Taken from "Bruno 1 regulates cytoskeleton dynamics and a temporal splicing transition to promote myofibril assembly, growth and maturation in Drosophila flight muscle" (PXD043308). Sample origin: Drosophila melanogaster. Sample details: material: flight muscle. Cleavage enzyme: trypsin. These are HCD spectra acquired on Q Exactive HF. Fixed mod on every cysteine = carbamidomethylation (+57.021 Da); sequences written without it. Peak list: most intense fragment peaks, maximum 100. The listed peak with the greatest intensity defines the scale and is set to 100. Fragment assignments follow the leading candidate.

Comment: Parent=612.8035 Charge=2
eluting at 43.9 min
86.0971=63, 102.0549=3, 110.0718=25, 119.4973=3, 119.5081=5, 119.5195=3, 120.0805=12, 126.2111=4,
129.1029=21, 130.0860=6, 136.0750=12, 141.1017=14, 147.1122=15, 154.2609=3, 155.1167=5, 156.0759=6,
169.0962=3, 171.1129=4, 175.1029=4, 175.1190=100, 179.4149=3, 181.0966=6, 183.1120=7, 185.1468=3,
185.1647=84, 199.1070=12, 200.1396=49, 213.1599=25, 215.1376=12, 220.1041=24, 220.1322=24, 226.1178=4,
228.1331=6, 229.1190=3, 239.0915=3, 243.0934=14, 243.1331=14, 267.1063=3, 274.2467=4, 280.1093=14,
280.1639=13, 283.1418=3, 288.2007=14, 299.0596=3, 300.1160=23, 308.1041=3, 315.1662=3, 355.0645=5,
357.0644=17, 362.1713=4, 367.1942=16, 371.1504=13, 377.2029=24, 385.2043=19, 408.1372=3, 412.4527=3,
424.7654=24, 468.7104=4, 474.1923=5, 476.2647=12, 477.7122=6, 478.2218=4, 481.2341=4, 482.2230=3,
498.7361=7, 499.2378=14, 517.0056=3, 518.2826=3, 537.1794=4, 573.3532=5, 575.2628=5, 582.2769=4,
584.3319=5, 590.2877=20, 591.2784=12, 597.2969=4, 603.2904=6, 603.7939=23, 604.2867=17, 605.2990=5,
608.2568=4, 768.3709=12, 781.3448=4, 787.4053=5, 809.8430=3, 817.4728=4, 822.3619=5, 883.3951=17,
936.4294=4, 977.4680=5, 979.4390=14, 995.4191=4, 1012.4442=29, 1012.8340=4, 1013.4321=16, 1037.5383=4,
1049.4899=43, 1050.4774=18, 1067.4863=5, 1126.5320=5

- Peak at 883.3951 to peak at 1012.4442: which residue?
  The spacing of 129.0491 matches glutamate (E), whose residue mass is 129.0426.

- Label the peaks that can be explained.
  y1	147.1122
y3	377.2029
y4	476.2647
y6	768.3709
y7	883.3951
y8	1012.4442
b2	213.1599
y1-18	129.1029
y1-17	130.0860
y8-17	995.4191
a2	185.1647
prec-18^2+	603.7939
prec-17^2+	604.2867
int(EDY)	408.1372
int(EDYE)	537.1794
immonium L/I	86.0971
immonium E	102.0549
immonium Y	136.0750

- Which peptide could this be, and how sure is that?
  VLEDYEVTEK
Assignment confidence: 99%
Runners-up: none in contention